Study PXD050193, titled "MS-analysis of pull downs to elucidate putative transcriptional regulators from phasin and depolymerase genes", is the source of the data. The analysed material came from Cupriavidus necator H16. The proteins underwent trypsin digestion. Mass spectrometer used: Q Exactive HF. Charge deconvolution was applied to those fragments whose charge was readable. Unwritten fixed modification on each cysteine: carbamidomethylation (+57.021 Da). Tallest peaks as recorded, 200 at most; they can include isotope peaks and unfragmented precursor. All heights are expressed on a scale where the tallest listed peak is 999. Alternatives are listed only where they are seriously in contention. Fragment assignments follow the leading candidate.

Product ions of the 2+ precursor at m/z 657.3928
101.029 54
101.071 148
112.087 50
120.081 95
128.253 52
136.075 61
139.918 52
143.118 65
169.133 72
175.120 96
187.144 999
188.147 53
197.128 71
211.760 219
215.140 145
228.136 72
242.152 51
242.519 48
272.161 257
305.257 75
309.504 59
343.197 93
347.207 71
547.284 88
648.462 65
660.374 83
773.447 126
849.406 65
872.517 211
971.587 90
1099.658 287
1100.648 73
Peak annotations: y1 +R = 175.120; y3 +TA = 347.207; y5 +AE = 547.284; y6 +L = 660.374; y7 +L = 773.447; y8 +V = 872.517; y9 +V = 971.587; y11 +GA = 1099.658; b2 +TI = 215.140; b3 +G = 272.161; b4 +A = 343.197; b2-H2O = 197.128; a2 = 187.144; internal GAV = 228.136; internal IGA = 242.152; Imm-R-NH3 = 112.087; a2 M+1 = 188.147
Putative peptide: TIGAVVLLAETAR
P(correct): 0.99
Alternatives: none
Modified residues: none | Bonds covered: 9 of 12 | Neutral mass: 1312.771 Da